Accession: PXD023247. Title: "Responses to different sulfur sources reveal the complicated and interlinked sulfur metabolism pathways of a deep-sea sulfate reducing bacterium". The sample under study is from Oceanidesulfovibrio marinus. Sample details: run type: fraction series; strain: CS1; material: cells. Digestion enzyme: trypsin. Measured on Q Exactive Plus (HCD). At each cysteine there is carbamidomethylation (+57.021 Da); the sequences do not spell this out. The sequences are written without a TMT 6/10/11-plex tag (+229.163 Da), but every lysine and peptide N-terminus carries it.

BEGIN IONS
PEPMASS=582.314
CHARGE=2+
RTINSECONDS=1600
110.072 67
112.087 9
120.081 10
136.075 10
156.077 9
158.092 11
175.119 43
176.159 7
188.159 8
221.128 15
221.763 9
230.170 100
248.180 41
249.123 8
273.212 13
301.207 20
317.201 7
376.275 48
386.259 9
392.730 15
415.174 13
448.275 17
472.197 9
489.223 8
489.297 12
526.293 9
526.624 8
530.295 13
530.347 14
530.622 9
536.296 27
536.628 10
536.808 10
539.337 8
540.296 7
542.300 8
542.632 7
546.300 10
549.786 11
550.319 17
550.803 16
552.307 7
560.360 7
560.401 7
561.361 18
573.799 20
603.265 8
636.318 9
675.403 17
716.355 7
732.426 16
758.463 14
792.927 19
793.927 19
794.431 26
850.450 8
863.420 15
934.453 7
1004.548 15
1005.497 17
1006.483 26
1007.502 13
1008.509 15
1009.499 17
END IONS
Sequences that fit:
1. AFLNGPCR: 99%
Mods: only the fixed ones
Chemical formula: C48[13C]4H83N14[15N]O13S
Theoretical neutral mass: 1162.6120 Da
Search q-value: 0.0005
Precursor neutral mass: 1162.613 Da
Identified fragments: 112.087 imm R-NH3 | 120.081 imm F | 158.092 y1-NH3 | 175.119 y1 | 230.170 tag ion | 273.212 a1 | 301.207 b1 | 415.174 y3-NH3 | 448.275 b2 | 472.197 y4-NH3 | 489.223 y4 | 561.361 b3 | 573.799 prec-NH3 2+ | 603.265 y5 | 675.403 b4 | 716.355 y6 | 732.426 b5 | 863.420 y7